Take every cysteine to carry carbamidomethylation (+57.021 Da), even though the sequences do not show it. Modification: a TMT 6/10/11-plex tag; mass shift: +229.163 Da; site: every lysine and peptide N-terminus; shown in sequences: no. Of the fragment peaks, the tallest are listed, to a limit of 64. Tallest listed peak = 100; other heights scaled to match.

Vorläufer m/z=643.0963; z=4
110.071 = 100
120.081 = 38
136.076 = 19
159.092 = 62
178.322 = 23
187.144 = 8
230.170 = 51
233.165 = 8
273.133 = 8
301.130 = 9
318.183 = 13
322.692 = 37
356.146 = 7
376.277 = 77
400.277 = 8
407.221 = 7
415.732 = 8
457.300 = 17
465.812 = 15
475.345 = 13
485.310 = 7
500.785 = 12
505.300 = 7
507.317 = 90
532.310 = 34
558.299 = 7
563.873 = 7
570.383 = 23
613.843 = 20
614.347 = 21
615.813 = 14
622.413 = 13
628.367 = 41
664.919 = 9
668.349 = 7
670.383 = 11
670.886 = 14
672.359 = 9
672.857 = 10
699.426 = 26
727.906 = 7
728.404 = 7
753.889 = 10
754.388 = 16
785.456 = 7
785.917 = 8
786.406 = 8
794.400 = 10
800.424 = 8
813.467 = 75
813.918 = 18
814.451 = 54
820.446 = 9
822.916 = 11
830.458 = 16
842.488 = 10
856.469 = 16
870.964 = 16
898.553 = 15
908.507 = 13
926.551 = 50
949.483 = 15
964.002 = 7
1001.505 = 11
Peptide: GIGIENIHYLN[Deamidated]DGLWHMK 99%
Mods: deamidation on N11
Calculated monoisotopic mass: 2568.3565 Da
Explained intensity: 67%
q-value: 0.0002
Measured neutral mass: 2568.356 Da
Fragment matches: Imm-H = 110.07 | y2 = 507.32 | y1 = 376.28 | b6 = 813.47 | Imm-W = 159.09 | cleaved tag = 230.17 | b7 = 926.55 | y3^2 = 322.69 | b8^2 = 532.31 | b5 = 699.43 | b4 = 570.38 | b9^2+i = 614.35 | b9^2 = 613.84 | Imm-Y = 136.08 | b13^2 = 813.92 | b3 = 457.30 | y4 = 830.46 | y10^2+i = 754.39 | a7 = 898.55 | y8^2 = 615.81 | b10^2+i = 670.89 | y6^2 = 500.79 | b10^2 = 670.38 | y9^2+i = 672.86 | y10^2 = 753.89 | internal HY = 301.13 | y9^2 = 672.36 | b2 = 400.28 | y4^2 = 415.73 | internal HY-CO = 273.13 | y4-NH3^2 = 407.22 | y7^2 = 558.30

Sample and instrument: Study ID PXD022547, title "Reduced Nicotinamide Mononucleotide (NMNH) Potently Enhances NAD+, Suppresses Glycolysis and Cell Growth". The sample analysed here came from Homo sapiens. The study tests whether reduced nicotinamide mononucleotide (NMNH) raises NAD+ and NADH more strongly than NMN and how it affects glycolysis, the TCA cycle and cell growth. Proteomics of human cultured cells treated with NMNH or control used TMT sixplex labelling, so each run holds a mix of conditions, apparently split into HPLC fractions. The sample: material: cultured cells. The digest was prepared with trypsin. Recorded with HCD fragmentation (instrument: Orbitrap Fusion Lumos).